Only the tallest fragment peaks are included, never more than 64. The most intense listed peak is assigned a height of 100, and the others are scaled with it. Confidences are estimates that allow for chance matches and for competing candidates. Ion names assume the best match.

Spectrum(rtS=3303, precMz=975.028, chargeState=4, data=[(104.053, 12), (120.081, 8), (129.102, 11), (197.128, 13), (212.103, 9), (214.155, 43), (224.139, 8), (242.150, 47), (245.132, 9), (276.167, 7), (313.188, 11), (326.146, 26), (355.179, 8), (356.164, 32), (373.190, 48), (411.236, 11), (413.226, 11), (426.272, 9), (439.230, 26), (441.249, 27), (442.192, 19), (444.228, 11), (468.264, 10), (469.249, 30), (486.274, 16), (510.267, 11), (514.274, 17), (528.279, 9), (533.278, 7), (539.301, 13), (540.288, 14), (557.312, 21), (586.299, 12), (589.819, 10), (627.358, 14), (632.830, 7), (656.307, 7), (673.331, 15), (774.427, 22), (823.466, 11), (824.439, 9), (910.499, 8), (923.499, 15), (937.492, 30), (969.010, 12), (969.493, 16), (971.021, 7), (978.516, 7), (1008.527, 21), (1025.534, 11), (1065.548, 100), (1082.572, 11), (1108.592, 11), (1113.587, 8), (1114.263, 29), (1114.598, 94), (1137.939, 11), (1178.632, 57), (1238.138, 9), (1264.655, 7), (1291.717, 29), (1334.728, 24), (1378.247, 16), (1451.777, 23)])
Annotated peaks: 104.05 -> M immonium, 120.08 -> F immonium, 212.10 -> internal-PN, 214.16 -> a2, 224.14 -> b2-H2O, 242.15 -> b2, 245.13 -> internal-LM, 276.17 -> y2, 326.15 -> internal-PNN, 355.18 -> b3-H2O, 356.16 -> b3-NH3, 373.19 -> b3, 413.23 -> y3, 439.23 -> internal-PNNI, 441.25 -> internal-PASGK, 442.19 -> internal-PTQD, 468.26 -> b4-H2O, 469.25 -> y7²⁺, 486.27 -> b4, 514.27 -> y4, 533.28 -> y9²⁺, 539.30 -> b5-H2O, 540.29 -> b5-NH3, 557.31 -> b5, 586.30 -> internal-PNNIF, 589.82 -> y10²⁺, 627.36 -> y5, 673.33 -> internal-PNNIFS, 774.43 -> y6, 824.44 -> y14²⁺, 923.50 -> y16²⁺, 937.49 -> y7, 978.52 -> b9-NH3, 1008.53 -> y8, 1065.55 -> y9, 1114.26 -> y31³⁺, 1114.60 -> y20²⁺, 1137.94 -> y32³⁺, 1178.63 -> y10, 1238.14 -> b24-H2O²⁺, 1291.72 -> y11, 1334.73 -> y25²⁺, 1378.25 -> y26²⁺, 1451.78 -> y27²⁺
Leading candidate: QLMLAPNNIFSPASGKPIATPTQDIILGAYFLTHTR (high, 99%)
PTMs: none
Monoisotopic mass: 3896.0659 Da
Backbone bonds with an ion: 20 of 35
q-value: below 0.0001

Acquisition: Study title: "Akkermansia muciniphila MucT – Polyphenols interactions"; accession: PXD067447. Biological source: Akkermansia muciniphila ATCC BAA-835. Peptides were generated by digestion with trypsin. These are HCD spectra acquired on Orbitrap Exploris 480.